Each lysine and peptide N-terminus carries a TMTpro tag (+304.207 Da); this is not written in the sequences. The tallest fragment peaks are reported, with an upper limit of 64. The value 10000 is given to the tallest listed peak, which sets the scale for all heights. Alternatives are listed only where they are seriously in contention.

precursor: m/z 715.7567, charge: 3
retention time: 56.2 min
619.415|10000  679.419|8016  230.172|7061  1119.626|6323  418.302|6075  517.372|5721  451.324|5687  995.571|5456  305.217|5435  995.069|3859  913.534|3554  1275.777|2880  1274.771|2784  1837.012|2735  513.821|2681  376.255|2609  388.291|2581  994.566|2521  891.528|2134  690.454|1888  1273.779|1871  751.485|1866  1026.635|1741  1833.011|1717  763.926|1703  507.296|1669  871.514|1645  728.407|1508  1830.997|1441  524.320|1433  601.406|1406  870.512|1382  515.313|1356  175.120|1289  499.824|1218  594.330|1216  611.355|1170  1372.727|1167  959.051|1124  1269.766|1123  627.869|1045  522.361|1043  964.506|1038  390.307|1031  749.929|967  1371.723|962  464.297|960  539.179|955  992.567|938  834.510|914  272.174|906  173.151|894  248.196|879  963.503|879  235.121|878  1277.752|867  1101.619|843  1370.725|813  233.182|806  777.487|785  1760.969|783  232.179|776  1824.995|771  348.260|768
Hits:
1. AMSKPMGGSAPAK	high, 99%
Mods: only the fixed ones | Elemental formula: C75[13C]21H164N18[15N]6O25S2 | Monoisotopic mass: 2144.2268 Da | Explained intensity: 37% | Protein match: Cytoskeleton-associated protein 5 (Ckap5, A2AGT5) | Location: 1090-1102 | Measured neutral mass: 2144.248 Da | Residues whose order the peaks leave open: P5-M6
Peak labels: 305.22 = tag ion; 348.26 = a1; 376.26 = b1; 451.32 = y1; 507.30 = b2; 513.82 = b4^2+; 522.36 = y2; 594.33 = b3; 601.41 = y3-18; 619.42 = y3; 627.87 = b6^2+; 690.45 = y4; 728.41 = b9^2+; 763.93 = b10^2+; 777.49 = y5; 834.51 = y6; 891.53 = y7; 1026.64 = b4; 1101.62 = y9-18; 1119.63 = y9

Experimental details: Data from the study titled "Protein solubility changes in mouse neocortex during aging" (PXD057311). Taxonomy: Mus musculus. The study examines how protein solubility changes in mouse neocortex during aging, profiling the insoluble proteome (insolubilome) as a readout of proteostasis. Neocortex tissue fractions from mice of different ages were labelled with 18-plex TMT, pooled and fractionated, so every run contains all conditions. Sample details: run type: fraction series; material: neocortex; fraction: basic pH fraction 30. Protease: trypsin. Fragmentation by HCD; spectra measured on Orbitrap Exploris 480.